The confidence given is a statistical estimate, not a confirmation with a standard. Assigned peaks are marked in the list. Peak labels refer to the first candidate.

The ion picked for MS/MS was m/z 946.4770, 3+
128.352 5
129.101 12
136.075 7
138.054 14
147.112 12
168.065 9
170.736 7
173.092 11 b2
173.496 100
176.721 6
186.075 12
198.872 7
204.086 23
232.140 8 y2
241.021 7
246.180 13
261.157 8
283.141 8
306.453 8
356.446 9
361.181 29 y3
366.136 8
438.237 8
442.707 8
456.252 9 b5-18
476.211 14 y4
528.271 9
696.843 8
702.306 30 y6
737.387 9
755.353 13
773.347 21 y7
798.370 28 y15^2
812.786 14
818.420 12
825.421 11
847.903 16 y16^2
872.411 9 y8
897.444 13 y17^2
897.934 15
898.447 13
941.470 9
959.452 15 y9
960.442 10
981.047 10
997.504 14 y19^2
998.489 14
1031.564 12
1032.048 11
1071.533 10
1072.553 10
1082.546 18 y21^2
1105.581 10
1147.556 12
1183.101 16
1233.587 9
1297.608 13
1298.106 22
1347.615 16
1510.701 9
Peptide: TATSLAEGLSLVVSPDSIHSVAPEN[+0.9840]EGR
ID confidence: highly likely
Mods: deamidation on N25 | Calculated mass: 2836.4090 Da | Explained intensity: 29% | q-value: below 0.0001 | Taxon: Mus musculus | Precursor neutral mass: 2836.409 Da | Order not shown by the fragments: T1-A2, T3-E7, G8-L9, S10-L11, S14-H19, P23-E24, G27-R28

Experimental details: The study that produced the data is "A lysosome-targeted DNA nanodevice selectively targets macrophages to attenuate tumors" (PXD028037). The biological source of the sample is Mus musculus. Cleavage enzyme: trypsin. Instrument: Orbitrap Fusion Lumos (fragmentation by HCD).